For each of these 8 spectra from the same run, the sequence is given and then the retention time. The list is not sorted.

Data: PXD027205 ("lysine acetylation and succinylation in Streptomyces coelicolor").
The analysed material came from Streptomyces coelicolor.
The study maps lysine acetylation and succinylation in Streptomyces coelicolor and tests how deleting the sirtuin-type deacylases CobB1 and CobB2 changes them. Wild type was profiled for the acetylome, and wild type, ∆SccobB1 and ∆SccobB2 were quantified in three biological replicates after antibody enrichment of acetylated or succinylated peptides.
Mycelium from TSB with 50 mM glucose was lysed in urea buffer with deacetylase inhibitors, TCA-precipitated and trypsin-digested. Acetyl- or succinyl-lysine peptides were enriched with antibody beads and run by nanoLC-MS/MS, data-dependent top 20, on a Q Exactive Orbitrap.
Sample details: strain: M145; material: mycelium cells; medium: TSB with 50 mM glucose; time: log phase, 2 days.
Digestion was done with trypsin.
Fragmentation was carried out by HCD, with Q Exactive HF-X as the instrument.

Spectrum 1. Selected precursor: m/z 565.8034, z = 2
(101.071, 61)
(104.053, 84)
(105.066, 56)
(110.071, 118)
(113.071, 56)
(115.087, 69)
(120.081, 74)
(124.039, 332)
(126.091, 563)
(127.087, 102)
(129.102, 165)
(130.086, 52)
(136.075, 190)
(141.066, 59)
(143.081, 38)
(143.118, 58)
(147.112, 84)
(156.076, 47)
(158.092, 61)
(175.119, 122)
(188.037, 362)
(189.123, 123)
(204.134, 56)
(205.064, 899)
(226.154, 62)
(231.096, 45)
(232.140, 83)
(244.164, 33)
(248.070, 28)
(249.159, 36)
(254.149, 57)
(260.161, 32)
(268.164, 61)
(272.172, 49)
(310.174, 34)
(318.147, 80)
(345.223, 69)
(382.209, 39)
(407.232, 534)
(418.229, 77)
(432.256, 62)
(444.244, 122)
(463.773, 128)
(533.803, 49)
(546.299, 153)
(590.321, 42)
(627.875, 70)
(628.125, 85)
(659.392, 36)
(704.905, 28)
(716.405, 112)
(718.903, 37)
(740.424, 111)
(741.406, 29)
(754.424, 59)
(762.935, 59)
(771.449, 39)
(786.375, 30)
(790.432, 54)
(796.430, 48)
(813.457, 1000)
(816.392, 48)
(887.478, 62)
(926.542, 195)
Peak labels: y1+ +R (175.119), y2+ +G (232.140), y3+ +L (345.223), y4+ +S (432.256), y5+ +N (546.299), y6+ +K(ac) (716.405), y7+ +P (813.457), y7++ (407.232), y8+ +L (926.542), y8++ (463.773), b2+ +GM(ox) (205.064), b3+ +L (318.147), b7+ (786.375), y1-NH3+ (158.092), y7-NH3+ (796.430), b2-CH4SO+ (141.066), b3-CH4SO+ (254.149), prec-CH4SO++ (533.803), int. PK(ac) (268.164), int. PK(ac)N (382.209), imm. M (104.053), imm. K(ac)-NH3 (126.091), imm. K(ac) (143.118)
Plausible peptides:
1. GM(ox)LPK(ac)NSLGR: 99%
RT (min): 9.6

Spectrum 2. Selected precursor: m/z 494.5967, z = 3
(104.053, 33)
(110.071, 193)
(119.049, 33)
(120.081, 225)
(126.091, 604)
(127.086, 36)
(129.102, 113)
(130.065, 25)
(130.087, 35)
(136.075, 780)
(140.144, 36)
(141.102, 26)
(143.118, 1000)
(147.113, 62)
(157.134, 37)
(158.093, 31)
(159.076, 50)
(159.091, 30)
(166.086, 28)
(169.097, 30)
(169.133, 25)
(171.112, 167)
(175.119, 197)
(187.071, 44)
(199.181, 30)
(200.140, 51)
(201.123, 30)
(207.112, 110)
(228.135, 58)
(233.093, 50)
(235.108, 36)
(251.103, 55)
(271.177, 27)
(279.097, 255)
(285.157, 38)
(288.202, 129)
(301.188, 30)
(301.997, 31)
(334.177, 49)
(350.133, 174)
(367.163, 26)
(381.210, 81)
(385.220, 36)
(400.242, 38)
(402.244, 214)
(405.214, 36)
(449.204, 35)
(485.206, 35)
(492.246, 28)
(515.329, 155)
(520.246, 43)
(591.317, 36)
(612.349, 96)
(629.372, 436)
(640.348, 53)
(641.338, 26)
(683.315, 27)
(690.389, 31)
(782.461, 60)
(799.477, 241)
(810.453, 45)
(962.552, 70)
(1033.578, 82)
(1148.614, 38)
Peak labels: y1+ +R (175.119), y2+ +L (288.202), y3+ +N (402.244), y4+ +L (515.329), y5+ +N (629.372), y6+ +K(ac) (799.477), y6++ (400.242), y7+ +Y (962.552), y8+ +A (1033.578), y9+ +D (1148.614), b2+ +GI (171.112), b3+ +Y (334.177), b4+ +D (449.204), b5+ +A (520.246), y1-NH3+ (158.093), y2-NH3+ (271.177), y3-NH3+ (385.220), y5-NH3+ (612.349), y6-NH3+ (782.461), a2+ (143.118), a5+ (492.246), int. DA-CO (159.076), int. DA (187.071), int. NL-CO (200.140), int. AY-CO (207.112), int. NL (228.135), int. AY (235.108), int. YD-CO (251.103), int. YD (279.097), int. K(ac)N (285.157), int. YDA (350.133), int. AYK(ac) (405.214), imm. K(ac)-NH3 (126.091), imm. Y (136.075)
Plausible peptides:
1. GIYDAYK(ac)NLNLR: 99%
RT (min): 29.8

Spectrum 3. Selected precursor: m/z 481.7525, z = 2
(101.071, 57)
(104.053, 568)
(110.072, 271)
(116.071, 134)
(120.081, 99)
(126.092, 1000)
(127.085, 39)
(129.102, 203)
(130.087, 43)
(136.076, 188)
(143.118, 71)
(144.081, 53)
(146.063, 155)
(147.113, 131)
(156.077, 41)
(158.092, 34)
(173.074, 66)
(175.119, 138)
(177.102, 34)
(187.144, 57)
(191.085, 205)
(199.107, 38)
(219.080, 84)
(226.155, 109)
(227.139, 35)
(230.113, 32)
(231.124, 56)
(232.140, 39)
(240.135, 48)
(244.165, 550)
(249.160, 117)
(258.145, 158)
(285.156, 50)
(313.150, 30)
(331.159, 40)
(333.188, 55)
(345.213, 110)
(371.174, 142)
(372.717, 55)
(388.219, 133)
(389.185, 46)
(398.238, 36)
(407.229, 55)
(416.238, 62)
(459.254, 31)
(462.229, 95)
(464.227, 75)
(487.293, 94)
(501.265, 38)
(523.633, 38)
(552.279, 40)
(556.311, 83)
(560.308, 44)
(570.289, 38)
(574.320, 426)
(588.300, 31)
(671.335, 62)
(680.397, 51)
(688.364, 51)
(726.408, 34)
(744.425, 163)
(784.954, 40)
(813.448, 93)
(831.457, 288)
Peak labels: y1+ +K (147.113), y2+ +P (244.165), y3+ +T (345.213), y6+ +SAA (574.320), y7+ +K(ac) (744.425), y7++ (372.717), y8+ +S (831.457), b2+ +MS (219.080), b3+ +K(ac) (389.185), y1-H2O+ (129.102), y1-NH3+ (130.087), y2-H2O+ (226.155), y2-NH3+ (227.139), y4-H2O+ (398.238), y6-H2O+ (556.311), y7-H2O+ (726.408), y8-H2O+ (813.448), y8-H2O++ (407.229), b3-H2O+ (371.174), a2+ (191.085), int. TP (199.107), int. SAA (230.113), int. SK(ac)-H2O (240.135), int. SK(ac) (258.145), int. SAAT (331.159), imm. M (104.053), imm. K(ac)-NH3 (126.092), imm. K(ac) (143.118)
Plausible peptides:
1. MSK(ac)SAATPK: 99%
RT (min): 4.9

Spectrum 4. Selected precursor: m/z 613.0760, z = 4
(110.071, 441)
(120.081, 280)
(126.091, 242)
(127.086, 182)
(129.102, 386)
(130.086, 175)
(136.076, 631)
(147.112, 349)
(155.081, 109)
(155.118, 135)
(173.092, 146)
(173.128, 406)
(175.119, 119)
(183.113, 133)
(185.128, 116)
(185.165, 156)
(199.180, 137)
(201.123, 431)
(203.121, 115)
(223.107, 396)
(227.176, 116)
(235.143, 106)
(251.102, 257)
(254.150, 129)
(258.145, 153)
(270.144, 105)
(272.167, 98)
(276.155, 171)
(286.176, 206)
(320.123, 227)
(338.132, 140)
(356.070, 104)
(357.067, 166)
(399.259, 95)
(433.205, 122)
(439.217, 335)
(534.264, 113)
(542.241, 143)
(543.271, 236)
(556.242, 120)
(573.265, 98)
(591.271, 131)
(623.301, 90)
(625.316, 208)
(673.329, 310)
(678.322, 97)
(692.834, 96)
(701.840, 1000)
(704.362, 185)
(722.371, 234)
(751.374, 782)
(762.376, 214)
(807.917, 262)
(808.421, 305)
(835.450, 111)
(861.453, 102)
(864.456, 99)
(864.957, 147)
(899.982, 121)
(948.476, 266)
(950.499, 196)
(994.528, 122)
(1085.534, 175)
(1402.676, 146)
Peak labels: y1+ +K (147.112), y2+ +E (276.155), y3+ +Y (439.217), y5+ +SV (625.316), y6+ +H (762.376), y8+ +SV (948.476), y9+ +H (1085.534), y9++ (543.271), y11++ +PY (673.329), y12+ +G (1402.676), y12++ (701.840), y13++ +V (751.374), y14++ +I (807.917), y15++ +L (864.456), y16++ +A (899.982), y17++ +T (950.499), b2+ +IS (201.123), b7+ (722.371), b8+ +L (835.450), y1-H2O+ (129.102), y1-NH3+ (130.086), y2-H2O+ (258.145), y9-H2O++ (534.264), y12-H2O++ (692.834), b2-H2O+ (183.113), b3-H2O+ (270.144), b4-H2O+ (433.205), b7-H2O+ (704.362), a2+ (173.128), int. GP-CO (127.086), int. GP (155.081), int. TA (173.092), int. AL (185.128), int. LI-CO (199.180), int. SY-CO (223.107), int. LI (227.176), int. SY (251.102), int. VGP (254.150), int. TAL (286.176), int. SSY-H2O (320.123), int. SSY (338.132), int. TALI (399.259), imm. H (110.071), imm. Y (136.076), y14++ iso1 (808.421), y15++ iso1 (864.957)
Plausible peptides:
1. ISSYVTALIVGPYHSVHSVYEK: 99%
RT (min): 33.6

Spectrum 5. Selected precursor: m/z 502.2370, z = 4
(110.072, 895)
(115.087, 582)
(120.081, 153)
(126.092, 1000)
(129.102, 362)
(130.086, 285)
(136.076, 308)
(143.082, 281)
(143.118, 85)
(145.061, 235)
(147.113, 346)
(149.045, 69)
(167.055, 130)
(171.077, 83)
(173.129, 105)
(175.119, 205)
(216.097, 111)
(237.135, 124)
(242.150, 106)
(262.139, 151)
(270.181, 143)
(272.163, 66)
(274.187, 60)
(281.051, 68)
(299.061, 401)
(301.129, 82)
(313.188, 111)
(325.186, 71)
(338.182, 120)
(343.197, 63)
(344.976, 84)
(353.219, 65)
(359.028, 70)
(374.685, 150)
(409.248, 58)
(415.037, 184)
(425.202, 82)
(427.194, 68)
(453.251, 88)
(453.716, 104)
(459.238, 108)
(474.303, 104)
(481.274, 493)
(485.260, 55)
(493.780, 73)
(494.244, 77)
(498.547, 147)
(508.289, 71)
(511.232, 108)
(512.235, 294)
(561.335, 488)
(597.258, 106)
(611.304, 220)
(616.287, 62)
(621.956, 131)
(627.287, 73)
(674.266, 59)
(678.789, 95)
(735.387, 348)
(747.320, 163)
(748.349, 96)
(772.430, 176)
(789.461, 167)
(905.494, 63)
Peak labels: y1+ +K (147.113), y2+ +D (262.139), y3+ +Y (425.202), y4+ +S (512.235), y5+ +V (611.304), y6++ +H (374.685), y8++ +GT (453.716), y9++ +D (511.232), y11++ +GD (597.258), y12++ +Y (678.789), y13++ +H (747.320), y13+++ (498.547), y16+++ +K(ac)TV (621.956), b2+ +AA (143.082), b3+ +K(ac) (313.188), y1-H2O+ (129.102), y1-NH3+ (130.086), a2+ (115.087), int. VH (237.135), int. AK(ac) (242.150), int. K(ac)T (272.163), int. HY (301.129), int. AK(ac)T-H2O (325.186), int. TVH (338.182), int. AK(ac)T (343.197), int. K(ac)TVH (508.289), imm. H (110.072), imm. K(ac)-NH3 (126.092), imm. Y (136.076), imm. K(ac) (143.118)
Plausible peptides:
1. AAK(ac)TVHYGDDGTHVSYDK: 99%
RT (min): 6.3

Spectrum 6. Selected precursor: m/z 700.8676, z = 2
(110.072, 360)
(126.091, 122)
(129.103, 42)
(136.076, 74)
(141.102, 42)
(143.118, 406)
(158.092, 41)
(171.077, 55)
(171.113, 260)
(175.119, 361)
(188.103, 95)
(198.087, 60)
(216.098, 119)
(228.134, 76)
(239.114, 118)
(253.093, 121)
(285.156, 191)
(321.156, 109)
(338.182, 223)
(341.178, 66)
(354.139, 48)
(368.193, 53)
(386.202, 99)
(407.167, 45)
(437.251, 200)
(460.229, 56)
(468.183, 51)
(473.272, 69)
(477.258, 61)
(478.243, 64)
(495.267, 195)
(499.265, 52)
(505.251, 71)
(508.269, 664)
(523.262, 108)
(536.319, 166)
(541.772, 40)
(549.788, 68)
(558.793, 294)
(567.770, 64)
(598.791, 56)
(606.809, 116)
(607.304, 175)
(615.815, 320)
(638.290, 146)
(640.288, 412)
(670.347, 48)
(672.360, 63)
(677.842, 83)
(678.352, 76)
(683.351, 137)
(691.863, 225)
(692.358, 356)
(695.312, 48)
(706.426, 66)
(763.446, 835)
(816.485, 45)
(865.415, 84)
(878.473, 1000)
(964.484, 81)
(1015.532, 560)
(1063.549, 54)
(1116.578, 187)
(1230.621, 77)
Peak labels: y1+ +R (175.119), y2+ +Y (338.182), y3+ +V (437.251), y4+ +V (536.319), y5+ +K(ac) (706.426), y6+ +G (763.446), y7+ +D (878.473), y8+ +H (1015.532), y8++ (508.269), y9+ +T (1116.578), y9++ (558.793), y10+ +N (1230.621), y10++ (615.815), y11++ +L (672.360), b2+ +GL (171.113), b3+ +N (285.156), b4+ +T (386.202), b5+ +H (523.262), b6+ +D (638.290), b7+ +G (695.312), b8+ +K(ac) (865.415), b9+ +V (964.484), b10+ +V (1063.549), y1-NH3+ (158.092), y2-NH3+ (321.156), y8-H2O++ (499.265), y9-H2O++ (549.788), y10-H2O++ (606.809), y10-NH3++ (607.304), b4-H2O+ (368.193), b5-H2O+ (505.251), a2+ (143.118), a5+ (495.267), prec-H2O++ (691.863), prec-NH3++ (692.358), int. NT-CO (188.103), int. NT-H2O (198.087), int. NT (216.098), int. LN (228.134), int. TH (239.114), int. HD (253.093), int. THD (354.139), int. NTHD (468.183), imm. H (110.072), imm. K(ac)-NH3 (126.091), imm. Y (136.076)
Plausible peptides:
1. GLNTHDGK(ac)VVYR: 99%
RT (min): 7.8

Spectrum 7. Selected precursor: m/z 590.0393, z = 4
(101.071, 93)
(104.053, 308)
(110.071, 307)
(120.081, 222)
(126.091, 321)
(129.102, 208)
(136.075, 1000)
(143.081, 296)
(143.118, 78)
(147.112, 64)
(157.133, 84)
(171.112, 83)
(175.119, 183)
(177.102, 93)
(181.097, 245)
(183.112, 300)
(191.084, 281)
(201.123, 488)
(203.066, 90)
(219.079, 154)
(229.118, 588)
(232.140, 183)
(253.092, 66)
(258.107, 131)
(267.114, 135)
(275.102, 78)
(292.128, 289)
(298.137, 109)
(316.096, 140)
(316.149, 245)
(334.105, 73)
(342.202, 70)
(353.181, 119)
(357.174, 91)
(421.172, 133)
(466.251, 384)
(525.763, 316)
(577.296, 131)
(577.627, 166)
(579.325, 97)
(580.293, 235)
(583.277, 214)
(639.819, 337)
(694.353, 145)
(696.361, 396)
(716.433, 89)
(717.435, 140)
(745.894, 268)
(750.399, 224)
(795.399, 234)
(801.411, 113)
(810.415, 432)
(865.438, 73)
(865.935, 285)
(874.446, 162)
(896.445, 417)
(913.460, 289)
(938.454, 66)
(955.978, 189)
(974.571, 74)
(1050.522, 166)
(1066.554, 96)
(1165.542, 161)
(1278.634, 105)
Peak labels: y1+ +R (175.119), y2+ +G (232.140), y4+ +PH (466.251), y5+ +N (580.293), y6+ +K(ac) (750.399), y7+ +Y (913.460), y8+ +H (1050.522), y8++ (525.763), y9+ +D (1165.542), y9++ (583.277), y10+ +L (1278.634), y10++ (639.819), y11++ +I (696.361), y12++ +V (745.894), y13++ +E (810.415), y14++ +Q (874.446), y15++ +Y (955.978), b2+ +LD (229.118), b3+ +S (316.149), y13-H2O++ (801.411), y14-H2O++ (865.438), y14-NH3++ (865.935), b3-H2O+ (298.137), a2+ (201.123), int. SM-CO (191.084), int. DS (203.066), int. SM (219.079), int. DH (253.092), int. QE (258.107), int. YQ (292.128), int. DSM-H2O (316.096), int. DSM (334.105), int. EVI (342.202), int. QEV (357.174), int. YQE (421.172), imm. Q (101.071), imm. M (104.053), imm. H (110.071), imm. K(ac)-NH3 (126.091), imm. Y (136.075), imm. K(ac) (143.118)
Plausible peptides:
1. LDSMYQEVILDHYK(ac)NPHGR: 99%
RT (min): 27.0

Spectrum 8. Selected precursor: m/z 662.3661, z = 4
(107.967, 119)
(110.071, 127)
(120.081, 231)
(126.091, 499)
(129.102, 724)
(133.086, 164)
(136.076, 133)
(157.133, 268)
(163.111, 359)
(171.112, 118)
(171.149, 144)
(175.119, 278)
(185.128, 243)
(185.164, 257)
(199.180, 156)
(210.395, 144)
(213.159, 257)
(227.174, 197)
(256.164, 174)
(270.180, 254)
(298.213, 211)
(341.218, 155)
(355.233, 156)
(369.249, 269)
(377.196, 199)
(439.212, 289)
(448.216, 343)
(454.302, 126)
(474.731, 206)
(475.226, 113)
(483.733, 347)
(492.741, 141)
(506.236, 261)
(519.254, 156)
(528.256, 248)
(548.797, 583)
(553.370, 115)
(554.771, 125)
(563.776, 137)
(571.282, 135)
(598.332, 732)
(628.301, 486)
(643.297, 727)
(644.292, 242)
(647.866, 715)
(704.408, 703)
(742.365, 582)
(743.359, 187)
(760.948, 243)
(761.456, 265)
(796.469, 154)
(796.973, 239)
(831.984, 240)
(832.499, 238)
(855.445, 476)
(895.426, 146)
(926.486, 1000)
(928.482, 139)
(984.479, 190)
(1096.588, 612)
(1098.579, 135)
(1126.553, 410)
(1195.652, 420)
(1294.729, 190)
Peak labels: y1+ +R (175.119), y3+ +AM (377.196), y4+ +E (506.236), y5+ +H (643.297), y6+ +V (742.365), y7+ +L (855.445), y8+ +A (926.486), y9+ +K(ac) (1096.588), y9++ (548.797), y10+ +V (1195.652), y10++ (598.332), y11+ +V (1294.729), y11++ (647.866), y12++ +L (704.408), y13++ +I (760.948), y14++ +A (796.469), y15++ +A (831.984), b6+ (571.282), b7+ +G (628.301), b11+ (984.479), b11++ (492.741), b12++ +A (528.256), b13+ +A (1126.553), b13++ (563.776), b3-H2O++ (120.081), b10-H2O+ (895.426), b10-H2O++ (448.216), b11-H2O++ (483.733), b12-H2O++ (519.254), b13-H2O++ (554.771), int. AI-CO (157.133), int. AI (185.128), int. LV-CO (185.164), int. IL-CO (199.180), int. LV (213.159), int. IL (227.174), int. AAI (256.164), int. VK(ac) (270.180), int. AIL (298.213), int. VK(ac)A (341.218), int. K(ac)AL (355.233), int. VVK(ac) (369.249), int. VK(ac)AL (454.302), imm. H (110.071), imm. K(ac)-NH3 (126.091), y13++ iso1 (761.456), y14++ iso1 (796.973)
Plausible peptides:
1. KAGGEQGPTSAAAILVVK(ac)ALVHEAMR: 99%
RT (min): 56.8